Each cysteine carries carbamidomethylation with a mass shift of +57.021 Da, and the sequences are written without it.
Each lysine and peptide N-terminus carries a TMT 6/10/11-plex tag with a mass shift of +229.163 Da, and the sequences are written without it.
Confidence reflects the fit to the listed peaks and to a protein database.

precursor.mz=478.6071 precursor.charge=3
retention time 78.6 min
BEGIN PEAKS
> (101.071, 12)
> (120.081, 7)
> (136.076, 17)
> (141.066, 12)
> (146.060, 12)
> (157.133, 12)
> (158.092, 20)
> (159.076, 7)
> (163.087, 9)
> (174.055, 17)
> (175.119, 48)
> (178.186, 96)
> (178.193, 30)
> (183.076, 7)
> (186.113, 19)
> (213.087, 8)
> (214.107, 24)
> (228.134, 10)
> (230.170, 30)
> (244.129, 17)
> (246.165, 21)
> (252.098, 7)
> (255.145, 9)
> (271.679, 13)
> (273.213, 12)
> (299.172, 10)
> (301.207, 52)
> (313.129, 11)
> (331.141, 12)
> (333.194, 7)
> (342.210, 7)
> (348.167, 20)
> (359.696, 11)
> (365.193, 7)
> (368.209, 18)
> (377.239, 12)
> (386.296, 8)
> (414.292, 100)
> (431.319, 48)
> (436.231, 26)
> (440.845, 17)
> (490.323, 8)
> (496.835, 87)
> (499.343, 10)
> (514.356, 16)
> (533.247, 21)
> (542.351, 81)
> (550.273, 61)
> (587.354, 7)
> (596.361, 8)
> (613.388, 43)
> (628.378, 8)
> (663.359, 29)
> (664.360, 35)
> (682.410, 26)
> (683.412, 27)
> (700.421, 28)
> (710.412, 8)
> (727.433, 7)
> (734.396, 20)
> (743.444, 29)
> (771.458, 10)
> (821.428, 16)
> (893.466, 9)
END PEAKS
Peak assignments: imm. Q at 101.071 | internal AS-H2O at 141.066 | y1-NH3+ at 158.092 | internal AS at 159.076 | y1+ at 175.119 | internal LN at 228.134 | whole tag at 230.170 | a1+ at 273.213 | internal ALN at 299.172 | b1+ at 301.207 | y2-NH3+ at 348.167 | y2+ at 365.193 | a2+ at 386.296 | b2+ at 414.292 | y3+ at 436.231 | a3+ at 514.356 | y4-NH3+ at 533.247 | b3+ at 542.351 | y4+ at 550.273 | b4-NH3+ at 596.361 | b4+ at 613.388 | y5+ at 663.359 | b5-H2O+ at 682.410 | b5+ at 700.421 | y6+ at 734.396 | b6+ at 771.458 | y7+ at 821.428
Putative peptide: ALQASALNAW(+3.99)R (confidence 90%)
Precursor error: +0.4 ppm | Intensity explained: 51% | From protein: Fructose-bisphosphate aldolase C (ALDOC, P09972) | Species: Homo sapiens | Residues the ladder does not order: none

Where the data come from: Source organism: Homo sapiens. Cleavage enzyme: trypsin. Instrument: Q Exactive; fragmentation: HCD.